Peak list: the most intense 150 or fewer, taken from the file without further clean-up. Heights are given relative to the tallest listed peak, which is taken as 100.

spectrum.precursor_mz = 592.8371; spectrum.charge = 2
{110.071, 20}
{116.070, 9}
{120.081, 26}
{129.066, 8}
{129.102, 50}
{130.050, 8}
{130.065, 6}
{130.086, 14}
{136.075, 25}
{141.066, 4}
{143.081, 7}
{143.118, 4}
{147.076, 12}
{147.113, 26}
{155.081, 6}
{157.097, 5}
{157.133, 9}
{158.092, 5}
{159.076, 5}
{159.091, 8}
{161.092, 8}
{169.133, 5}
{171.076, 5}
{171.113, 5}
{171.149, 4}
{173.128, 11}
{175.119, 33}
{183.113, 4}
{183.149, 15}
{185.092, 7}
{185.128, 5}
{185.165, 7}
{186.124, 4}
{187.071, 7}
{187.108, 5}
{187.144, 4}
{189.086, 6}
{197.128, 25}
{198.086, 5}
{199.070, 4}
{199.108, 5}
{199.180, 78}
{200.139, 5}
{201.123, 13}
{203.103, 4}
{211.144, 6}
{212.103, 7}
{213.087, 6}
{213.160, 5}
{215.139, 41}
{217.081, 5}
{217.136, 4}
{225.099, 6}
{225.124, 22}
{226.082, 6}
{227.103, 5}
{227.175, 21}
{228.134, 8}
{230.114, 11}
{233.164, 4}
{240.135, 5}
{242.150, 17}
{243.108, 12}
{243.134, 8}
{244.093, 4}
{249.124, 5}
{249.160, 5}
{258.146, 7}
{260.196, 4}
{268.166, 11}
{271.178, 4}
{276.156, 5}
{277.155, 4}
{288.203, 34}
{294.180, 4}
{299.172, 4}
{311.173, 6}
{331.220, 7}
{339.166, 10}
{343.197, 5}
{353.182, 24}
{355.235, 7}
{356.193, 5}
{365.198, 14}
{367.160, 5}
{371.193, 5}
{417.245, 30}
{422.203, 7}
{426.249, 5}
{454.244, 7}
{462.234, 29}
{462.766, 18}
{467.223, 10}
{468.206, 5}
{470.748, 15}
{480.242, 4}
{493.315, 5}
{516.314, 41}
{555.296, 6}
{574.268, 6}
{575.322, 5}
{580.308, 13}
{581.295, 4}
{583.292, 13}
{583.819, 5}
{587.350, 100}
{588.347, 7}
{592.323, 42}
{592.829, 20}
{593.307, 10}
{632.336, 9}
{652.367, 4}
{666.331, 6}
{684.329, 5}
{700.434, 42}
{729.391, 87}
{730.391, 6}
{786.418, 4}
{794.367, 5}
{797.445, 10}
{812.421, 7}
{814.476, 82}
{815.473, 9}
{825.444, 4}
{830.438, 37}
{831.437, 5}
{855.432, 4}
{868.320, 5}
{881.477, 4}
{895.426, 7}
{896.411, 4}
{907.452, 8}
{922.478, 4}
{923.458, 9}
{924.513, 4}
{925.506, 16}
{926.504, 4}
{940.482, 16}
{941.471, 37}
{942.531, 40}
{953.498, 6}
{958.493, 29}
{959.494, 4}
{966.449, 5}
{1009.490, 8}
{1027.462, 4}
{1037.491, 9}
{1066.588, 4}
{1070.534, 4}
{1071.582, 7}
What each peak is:
m/z 147.113: y1
m/z 276.156: y2
m/z 462.234: y3
m/z 575.322: y4
m/z 632.336: y5
m/z 729.391: y6
m/z 365.198: y6++
m/z 830.438: y7
m/z 958.493: y8
m/z 1071.582: y9
m/z 227.175: b2
m/z 355.235: b3
m/z 129.102: y1-H2O
m/z 130.086: y1-NH3
m/z 258.146: y2-H2O
m/z 356.193: y6-H2O++
m/z 812.421: y7-H2O
m/z 940.482: y8-H2O
m/z 941.471: y8-NH3
m/z 470.748: y8-H2O++
m/z 199.180: a2
m/z 268.166: int. PGL
m/z 343.197: int. IQT
m/z 454.244: int. PGLW
m/z 159.091: imm(W)
m/z 730.391: y6 iso1
m/z 831.437: y7 iso1
m/z 959.494: y8 iso1
Proposed peptide: IIQTPGLWEK
Estimated probability: 99%
Modified residues: none
Precursor mass error: -0.4 ppm
Backbone bonds with an ion: 9 of 9

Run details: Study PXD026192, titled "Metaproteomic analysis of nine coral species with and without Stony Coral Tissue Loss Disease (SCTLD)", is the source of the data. Conditions of this sample: organism: Dichocoenia stokesii; material: coral nubbin (tissue with skeleton). Proteins were proteolysed with trypsin. Measured on Orbitrap Fusion Lumos.